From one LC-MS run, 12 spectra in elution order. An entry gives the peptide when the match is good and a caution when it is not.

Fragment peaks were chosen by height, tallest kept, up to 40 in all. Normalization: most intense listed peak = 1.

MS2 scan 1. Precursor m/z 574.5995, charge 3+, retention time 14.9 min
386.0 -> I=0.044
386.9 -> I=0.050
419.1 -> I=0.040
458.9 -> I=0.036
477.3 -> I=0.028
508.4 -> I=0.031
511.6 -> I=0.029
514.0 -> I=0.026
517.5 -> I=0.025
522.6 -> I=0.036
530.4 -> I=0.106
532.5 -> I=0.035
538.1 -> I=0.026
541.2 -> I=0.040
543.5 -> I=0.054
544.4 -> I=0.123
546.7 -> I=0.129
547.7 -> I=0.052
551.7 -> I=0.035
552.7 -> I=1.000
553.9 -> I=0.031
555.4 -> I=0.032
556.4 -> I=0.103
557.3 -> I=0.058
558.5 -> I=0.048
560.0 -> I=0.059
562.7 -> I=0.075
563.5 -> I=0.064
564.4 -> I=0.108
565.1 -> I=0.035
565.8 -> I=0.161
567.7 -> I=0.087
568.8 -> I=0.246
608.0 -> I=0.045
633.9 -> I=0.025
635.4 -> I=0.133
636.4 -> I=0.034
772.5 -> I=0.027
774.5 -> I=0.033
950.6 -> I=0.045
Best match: M(ox)RSDGLGASGHASSTNR picked at isotope +2 (confidence 0.99)
What each peak is: y4+ = 477.3 | y5+ = 564.4 | y6+ = 635.4 | y7+ = 772.5 | y9++ = 458.9 | y13++ = 608.0 | b11++ = 543.5 | y6+ isotope = 636.4

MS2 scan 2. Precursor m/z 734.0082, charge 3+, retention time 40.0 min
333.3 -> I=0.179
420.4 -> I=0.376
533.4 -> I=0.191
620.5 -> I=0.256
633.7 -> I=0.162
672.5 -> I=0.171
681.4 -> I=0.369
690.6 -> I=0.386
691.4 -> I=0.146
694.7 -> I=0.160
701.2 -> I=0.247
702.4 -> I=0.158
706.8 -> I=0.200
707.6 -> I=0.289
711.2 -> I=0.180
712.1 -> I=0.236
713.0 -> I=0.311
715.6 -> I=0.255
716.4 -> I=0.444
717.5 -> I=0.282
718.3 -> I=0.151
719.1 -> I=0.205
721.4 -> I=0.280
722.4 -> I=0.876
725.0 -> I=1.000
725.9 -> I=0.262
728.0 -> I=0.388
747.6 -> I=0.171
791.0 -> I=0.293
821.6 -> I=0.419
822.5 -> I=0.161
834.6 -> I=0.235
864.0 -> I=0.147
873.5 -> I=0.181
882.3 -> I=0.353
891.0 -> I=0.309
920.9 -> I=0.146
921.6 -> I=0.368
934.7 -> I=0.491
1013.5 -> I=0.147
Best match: GVSGDREEN(deam)SFSLNSSISSAR (confidence 0.25); GVSGDR(cit)EENSFSLNSSISSAR (confidence 0.10)
The doubt is over which residue is modified.
What each peak is for the leading candidate: y3+ = 333.3 | y4+ = 420.4 | y5+ = 533.4 | y6+ = 620.5 | y7+ = 707.6 | y8+ = 821.6 | b13++ = 690.6 | b14++ = 747.6 | b15++ = 791.0 | b16++ = 834.6 | b17++ = 891.0 | b17-H2O++ = 882.3 | y9+ or b18++ = 934.7 | b20++ or y19-H2O++ = 1013.5 | y8+ isotope = 822.5

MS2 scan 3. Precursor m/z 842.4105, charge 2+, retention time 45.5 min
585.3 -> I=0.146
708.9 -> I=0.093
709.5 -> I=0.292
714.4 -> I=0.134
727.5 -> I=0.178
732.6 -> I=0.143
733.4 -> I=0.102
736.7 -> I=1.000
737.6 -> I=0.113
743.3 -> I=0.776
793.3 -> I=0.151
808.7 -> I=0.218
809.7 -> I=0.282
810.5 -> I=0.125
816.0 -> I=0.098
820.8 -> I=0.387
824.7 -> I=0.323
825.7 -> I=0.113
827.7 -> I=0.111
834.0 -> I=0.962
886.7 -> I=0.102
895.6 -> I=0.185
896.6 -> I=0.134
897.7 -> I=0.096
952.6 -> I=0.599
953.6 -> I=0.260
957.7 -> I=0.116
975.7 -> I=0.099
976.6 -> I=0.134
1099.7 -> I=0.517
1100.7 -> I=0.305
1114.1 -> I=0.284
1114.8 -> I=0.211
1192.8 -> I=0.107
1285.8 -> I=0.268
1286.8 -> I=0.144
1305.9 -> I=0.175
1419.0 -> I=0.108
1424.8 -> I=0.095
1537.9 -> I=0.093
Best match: VLGEGEFGSVM(ox)EGNLK picked at isotope +2 (confidence 0.30)
What each peak is: b6+ = 585.3 | b7+ = 732.6 | b10+ = 975.7 | b7-H2O+ = 714.4

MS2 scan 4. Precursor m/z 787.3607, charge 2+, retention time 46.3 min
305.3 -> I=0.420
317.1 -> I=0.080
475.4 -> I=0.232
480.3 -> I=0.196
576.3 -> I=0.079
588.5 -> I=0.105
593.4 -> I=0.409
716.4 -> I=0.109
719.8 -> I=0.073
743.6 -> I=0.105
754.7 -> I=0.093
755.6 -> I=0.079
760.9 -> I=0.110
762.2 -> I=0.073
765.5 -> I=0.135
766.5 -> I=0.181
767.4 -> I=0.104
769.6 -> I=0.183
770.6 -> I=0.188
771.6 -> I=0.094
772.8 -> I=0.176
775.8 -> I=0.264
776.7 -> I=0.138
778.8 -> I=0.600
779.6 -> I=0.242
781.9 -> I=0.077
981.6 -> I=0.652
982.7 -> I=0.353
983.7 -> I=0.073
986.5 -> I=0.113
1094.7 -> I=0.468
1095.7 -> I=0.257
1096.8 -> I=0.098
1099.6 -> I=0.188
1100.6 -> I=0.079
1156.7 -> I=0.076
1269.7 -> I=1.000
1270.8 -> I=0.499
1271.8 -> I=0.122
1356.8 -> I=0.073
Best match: SNDYIGGC[+47.9847]QLGISAK (confidence 0.35)
What each peak is: y3+ = 305.3 | y5+ = 475.4 | y6+ = 588.5 | y10+ = 981.6 | y11+ = 1094.7 | b3+ = 317.1 | b4+ = 480.3 | b5+ = 593.4 | b9+ = 986.5 | b10+ = 1099.6 | b11+ = 1156.7 | b12+ = 1269.7 | b13+ = 1356.8 | b5-NH3+ = 576.3 | parent-H2O++ = 778.8 | y10+ isotope = 982.7 | y11+ isotope = 1095.7 | b10+ isotope = 1100.6 | b12+ isotope = 1270.8

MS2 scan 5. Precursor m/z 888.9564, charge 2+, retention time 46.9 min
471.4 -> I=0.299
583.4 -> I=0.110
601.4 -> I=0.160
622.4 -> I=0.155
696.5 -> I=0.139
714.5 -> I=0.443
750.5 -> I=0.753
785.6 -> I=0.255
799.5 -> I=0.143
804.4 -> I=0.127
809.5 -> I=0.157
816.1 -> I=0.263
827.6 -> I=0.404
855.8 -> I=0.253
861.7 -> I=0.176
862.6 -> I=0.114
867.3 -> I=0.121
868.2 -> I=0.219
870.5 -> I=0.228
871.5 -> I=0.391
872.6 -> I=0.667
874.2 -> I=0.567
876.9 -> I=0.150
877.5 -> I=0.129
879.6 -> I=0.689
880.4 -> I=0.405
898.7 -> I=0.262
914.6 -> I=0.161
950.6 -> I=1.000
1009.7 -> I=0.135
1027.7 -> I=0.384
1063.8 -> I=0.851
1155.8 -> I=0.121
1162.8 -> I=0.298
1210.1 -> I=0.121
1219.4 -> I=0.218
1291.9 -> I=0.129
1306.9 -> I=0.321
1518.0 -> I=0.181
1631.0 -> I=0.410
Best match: ISGDLEVLAEKC[+47.9847]PNLK (confidence 0.40)
What each peak is: y4+ = 471.4 | y5+ = 622.4 | y6+ = 750.5 | y7+ = 879.6 | y8+ = 950.6 | y9+ = 1063.8 | y10+ = 1162.8 | y11+ = 1291.9 | b7+ = 714.5 | b8+ = 827.6 | b9+ = 898.7 | b10+ = 1027.7 | b11+ = 1155.8 | b12+ = 1306.9 | b14+ = 1518.0 | b15+ = 1631.0 | b15++ = 816.1 | b7-H2O+ = 696.5 | b8-H2O+ = 809.5 | b10-H2O+ = 1009.7

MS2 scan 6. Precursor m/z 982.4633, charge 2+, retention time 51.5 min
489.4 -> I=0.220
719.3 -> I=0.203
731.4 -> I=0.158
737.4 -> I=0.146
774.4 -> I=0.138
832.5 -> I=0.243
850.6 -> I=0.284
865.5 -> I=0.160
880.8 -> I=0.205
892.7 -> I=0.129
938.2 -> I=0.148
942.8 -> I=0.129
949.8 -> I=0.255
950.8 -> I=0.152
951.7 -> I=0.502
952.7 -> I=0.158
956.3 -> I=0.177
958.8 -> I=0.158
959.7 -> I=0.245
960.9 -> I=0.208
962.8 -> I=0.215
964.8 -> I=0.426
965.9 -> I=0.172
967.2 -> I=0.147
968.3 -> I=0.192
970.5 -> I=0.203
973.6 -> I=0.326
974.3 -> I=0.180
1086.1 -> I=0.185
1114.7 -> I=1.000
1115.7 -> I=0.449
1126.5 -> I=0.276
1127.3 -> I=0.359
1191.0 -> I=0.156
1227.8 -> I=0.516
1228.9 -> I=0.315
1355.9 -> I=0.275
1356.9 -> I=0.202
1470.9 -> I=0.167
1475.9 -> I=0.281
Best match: SFSTADGAIYAM(ox)EINVEK picked at isotope +2 (confidence 0.60)
What each peak is: y4+ = 489.4 | y6+ = 731.4 | y8+ = 949.8 | y17++ = 938.2 | b8+ = 737.4 | b9+ = 850.6 | b8-H2O+ = 719.3 | b9-H2O+ = 832.5 | y8+ isotope = 950.8

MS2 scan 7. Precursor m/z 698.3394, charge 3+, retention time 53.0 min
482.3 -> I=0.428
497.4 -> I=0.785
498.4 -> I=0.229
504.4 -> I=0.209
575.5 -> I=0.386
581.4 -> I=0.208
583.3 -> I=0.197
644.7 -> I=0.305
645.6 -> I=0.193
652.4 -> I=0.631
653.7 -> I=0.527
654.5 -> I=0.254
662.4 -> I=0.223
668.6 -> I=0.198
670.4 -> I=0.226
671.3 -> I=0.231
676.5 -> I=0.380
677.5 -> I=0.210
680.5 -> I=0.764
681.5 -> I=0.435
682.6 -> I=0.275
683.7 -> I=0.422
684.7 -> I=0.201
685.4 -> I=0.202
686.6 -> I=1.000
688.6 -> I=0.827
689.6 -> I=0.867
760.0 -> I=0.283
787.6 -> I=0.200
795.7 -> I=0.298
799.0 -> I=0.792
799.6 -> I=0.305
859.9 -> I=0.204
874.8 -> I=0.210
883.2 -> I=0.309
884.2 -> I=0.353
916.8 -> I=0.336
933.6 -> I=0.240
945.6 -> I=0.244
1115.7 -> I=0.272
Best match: QTVPASDQEM(ox)NSVLAELSR picked at isotope +2 (confidence 0.90)
What each peak is: y4+ = 504.4 | y5+ = 575.5 | y6+ = 688.6 | y7+ = 787.6 | y8+ = 874.8 | b5+ = 497.4 | b5+ isotope = 498.4

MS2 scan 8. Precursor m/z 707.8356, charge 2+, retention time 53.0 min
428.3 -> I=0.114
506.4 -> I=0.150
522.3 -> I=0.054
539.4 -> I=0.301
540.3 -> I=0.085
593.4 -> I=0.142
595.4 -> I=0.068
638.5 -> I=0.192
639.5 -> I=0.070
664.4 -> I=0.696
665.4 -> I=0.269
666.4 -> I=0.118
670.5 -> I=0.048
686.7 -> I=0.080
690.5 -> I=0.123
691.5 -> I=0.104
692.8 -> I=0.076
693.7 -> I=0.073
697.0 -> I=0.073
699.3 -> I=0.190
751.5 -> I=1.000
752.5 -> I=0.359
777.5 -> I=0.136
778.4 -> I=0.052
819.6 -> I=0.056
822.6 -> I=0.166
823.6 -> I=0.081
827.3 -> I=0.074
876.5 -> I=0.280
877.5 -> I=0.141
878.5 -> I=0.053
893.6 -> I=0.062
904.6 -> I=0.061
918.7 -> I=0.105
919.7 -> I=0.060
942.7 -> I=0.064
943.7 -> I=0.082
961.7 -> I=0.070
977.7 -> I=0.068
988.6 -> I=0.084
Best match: C[+47.9847]LEQAALVNYSR (confidence 0.35)
What each peak is: y4+ = 539.4 | y5+ = 638.5 | y6+ = 751.5 | y7+ = 822.6 | y8+ = 893.6 | b4+ = 522.3 | b5+ = 593.4 | b6+ = 664.4 | b7+ = 777.5 | b8+ = 876.5 | parent-H2O++ = 699.3 | y4+ isotope = 540.3 | y5+ isotope = 639.5 | b6+ isotope = 665.4 | y6+ isotope = 752.5 | b7+ isotope = 778.4 | y7+ isotope = 823.6 | b8+ isotope = 877.5

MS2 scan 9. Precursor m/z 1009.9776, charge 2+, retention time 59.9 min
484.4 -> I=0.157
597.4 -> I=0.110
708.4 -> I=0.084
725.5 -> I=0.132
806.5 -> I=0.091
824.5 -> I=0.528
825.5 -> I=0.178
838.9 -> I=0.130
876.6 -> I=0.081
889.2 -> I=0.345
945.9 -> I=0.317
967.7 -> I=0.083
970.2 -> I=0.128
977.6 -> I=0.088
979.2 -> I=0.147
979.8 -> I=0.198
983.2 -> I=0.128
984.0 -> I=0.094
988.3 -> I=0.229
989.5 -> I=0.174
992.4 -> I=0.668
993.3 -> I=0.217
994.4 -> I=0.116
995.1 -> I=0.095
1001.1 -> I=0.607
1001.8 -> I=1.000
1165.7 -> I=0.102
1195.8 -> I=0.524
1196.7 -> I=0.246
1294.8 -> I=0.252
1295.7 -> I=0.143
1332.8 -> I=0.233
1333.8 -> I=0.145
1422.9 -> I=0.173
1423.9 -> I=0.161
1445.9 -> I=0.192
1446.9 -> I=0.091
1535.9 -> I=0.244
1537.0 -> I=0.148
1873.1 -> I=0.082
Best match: unknown

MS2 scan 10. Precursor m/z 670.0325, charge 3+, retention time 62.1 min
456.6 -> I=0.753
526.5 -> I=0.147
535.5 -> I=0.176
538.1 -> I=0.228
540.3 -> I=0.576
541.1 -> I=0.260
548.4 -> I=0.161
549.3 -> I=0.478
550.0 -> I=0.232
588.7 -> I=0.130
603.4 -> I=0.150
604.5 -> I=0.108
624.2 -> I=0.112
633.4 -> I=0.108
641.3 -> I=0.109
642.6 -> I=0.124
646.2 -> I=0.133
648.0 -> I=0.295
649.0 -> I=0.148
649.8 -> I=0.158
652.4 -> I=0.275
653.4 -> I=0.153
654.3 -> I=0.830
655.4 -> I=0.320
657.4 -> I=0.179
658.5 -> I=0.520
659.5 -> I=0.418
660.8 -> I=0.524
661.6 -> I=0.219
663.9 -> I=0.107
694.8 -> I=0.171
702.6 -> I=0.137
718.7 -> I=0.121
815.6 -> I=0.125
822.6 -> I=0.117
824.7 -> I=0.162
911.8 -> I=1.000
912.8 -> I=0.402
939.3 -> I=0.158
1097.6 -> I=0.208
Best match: no reliable match

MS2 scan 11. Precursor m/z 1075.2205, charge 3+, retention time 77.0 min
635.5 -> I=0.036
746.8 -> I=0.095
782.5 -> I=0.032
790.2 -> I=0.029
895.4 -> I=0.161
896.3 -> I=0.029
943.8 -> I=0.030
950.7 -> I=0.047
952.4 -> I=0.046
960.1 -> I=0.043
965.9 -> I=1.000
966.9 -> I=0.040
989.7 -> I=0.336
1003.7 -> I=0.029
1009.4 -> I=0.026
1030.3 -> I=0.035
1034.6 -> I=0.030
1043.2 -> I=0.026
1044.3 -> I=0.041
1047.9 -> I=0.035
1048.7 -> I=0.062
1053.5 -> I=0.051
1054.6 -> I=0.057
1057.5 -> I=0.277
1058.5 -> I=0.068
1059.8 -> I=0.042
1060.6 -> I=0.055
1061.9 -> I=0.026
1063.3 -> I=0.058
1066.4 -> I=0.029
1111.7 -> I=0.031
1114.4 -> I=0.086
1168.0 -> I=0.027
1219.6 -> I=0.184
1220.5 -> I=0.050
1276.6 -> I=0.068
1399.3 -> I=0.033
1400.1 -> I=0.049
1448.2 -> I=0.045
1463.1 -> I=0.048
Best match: EEAPPM(ox)NPLNPLNPLSPLN(deam)PLNAHPSLYR picked at isotope +1 (confidence 0.40); EEAPPM(ox)NPLNPLNPLSPLNPLN(deam)AHPSLYR picked at isotope +1 (confidence 0.25); EEAPPM(ox)NPLNPLNPLSPLNPLNAHPSLYR picked at isotope +2 (confidence 0.15); EEAPPM(ox)NPLNPLN(deam)PLSPLNPLNAHPSLYR picked at isotope +1 (confidence 0.05)
The 1 Da shift has two readings: isotope or deamidation.
What each peak is for the leading candidate: y13++ = 746.8 | y16++ = 895.4 | y19++ = 1057.5 | y20++ = 1114.4 | y22++ = 1219.6 | y23++ = 1276.6

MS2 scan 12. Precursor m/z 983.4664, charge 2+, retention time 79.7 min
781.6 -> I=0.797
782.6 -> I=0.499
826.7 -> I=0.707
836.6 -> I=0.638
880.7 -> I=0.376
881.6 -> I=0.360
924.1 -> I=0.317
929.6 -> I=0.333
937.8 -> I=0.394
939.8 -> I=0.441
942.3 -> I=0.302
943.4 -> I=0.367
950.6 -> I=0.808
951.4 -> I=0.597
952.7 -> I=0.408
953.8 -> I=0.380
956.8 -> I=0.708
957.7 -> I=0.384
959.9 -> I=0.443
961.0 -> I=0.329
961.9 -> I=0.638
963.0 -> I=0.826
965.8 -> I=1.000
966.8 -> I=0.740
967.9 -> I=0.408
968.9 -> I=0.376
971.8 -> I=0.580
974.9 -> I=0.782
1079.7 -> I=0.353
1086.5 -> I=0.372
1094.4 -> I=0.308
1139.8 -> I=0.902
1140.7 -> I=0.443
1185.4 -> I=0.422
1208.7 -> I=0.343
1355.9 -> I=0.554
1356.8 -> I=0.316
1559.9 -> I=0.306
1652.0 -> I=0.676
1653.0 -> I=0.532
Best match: WQFM(ox)SEGSDVGFGIFLK picked at isotope +2 (confidence 0.40)
What each peak is: y7+ = 781.6 | y8+ = 880.7 | y11+ = 1139.8 | y13+ = 1355.9 | y7+ isotope = 782.6 | y11+ isotope = 1140.7 | y13+ isotope = 1356.8

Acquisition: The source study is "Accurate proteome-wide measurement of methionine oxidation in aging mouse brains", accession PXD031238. Species sampled: Mus musculus. The study presents a stable-isotope (16O/18O hydrogen peroxide) blocking method, MobB, to quantify low in vivo methionine oxidation proteome-wide. It was applied to brain cortices of young (6 months) and old (20 months) male mice, three animals per age, with isotope titration points and technical replicates. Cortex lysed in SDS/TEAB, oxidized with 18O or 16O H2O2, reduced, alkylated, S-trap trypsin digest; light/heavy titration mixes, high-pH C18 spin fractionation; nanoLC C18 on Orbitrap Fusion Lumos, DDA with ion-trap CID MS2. Proteins were proteolysed with trypsin. Fragmentation by CID; spectra measured on Orbitrap Fusion Lumos. Fragments were measured at unit resolution, so match them within 0.5 m/z.